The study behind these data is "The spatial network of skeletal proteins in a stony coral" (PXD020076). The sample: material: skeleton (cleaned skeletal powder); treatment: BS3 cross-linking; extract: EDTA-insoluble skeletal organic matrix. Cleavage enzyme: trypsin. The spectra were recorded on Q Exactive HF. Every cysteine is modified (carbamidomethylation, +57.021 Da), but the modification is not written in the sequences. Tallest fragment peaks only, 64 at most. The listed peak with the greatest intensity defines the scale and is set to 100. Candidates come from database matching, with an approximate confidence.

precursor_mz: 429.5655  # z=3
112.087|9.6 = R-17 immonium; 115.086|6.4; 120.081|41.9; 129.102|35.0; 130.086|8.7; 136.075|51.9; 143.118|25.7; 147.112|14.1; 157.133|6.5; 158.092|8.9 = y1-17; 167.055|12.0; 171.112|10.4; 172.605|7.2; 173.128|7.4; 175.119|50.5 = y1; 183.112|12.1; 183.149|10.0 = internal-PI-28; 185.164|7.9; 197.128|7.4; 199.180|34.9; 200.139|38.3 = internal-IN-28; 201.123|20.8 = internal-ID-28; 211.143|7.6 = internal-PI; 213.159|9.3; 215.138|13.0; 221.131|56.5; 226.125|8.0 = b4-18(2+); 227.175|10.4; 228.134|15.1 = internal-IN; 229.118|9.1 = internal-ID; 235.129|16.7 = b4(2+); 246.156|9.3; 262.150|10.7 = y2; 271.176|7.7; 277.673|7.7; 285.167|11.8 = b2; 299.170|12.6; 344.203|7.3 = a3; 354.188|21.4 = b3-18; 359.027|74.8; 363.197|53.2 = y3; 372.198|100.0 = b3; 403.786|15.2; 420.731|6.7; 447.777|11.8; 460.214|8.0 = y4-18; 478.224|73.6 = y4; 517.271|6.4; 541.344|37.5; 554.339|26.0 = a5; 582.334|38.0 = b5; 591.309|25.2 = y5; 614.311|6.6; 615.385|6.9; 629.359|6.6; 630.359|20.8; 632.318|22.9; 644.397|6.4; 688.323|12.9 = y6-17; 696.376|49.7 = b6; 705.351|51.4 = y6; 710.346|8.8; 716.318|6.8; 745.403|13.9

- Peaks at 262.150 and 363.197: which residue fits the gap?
  That is a gap of 101.047, so it matches threonine (T) (residue mass 101.048).

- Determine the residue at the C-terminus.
  It is arginine (R).

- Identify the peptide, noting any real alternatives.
  RQSPINIDTSR
How sure: secure